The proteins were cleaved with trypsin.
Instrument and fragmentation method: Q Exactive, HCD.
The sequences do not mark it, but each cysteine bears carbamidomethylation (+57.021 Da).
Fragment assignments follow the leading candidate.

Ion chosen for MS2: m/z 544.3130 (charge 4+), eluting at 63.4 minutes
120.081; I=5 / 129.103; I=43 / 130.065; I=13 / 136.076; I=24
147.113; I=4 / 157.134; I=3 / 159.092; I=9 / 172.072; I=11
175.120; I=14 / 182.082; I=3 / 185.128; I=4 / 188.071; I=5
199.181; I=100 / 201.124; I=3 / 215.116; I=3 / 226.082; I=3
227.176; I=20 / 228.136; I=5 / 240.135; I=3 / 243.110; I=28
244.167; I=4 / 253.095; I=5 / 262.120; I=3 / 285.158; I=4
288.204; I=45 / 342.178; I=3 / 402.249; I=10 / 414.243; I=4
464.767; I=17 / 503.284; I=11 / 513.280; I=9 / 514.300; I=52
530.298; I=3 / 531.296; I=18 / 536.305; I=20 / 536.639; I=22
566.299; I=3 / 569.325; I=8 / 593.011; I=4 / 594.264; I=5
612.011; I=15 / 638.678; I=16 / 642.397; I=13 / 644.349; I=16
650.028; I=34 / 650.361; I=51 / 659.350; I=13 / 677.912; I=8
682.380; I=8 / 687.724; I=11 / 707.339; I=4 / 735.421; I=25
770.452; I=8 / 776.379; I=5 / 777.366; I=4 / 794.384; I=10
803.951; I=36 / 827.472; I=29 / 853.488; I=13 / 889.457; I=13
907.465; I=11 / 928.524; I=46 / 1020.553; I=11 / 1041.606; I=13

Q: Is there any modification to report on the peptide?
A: No modification to report.

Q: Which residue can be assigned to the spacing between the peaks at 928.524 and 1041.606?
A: The separation is 113.082, consistent with leucine or isoleucine (L/I) at residue mass 113.084.

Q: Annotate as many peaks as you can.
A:
175.120 y1
288.204 y2
514.300 y4
642.397 y5
770.452 y6
827.472 y7
414.243 y7^2+
928.524 y8
464.767 y8^2+
1041.606 y9
677.912 y12^2+
735.421 y13^2+
803.951 y14^2+
536.305 y14^3+
853.488 y15^2+
569.325 y15^3+
593.011 y16^3+
612.011 y17^3+
650.028 y18^3+
687.724 y19^3+
227.176 b2
1020.553 b10
199.181 a2
172.072 int. NG
201.124 int. LS
228.136 int. IN
243.110 int. NGA
253.095 int. HD
285.158 int. ING
342.178 int. NGAV
536.639 y14^3+ iso1
650.361 y18^3+ iso1

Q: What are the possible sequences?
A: LINGAVHDLSLITGQKPEIR (0.95)

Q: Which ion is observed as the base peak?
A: The peak at m/z 199.181 is a2: the first 2 residues (LI), charge 1+, minus CO.

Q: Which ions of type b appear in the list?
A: b2 and b10.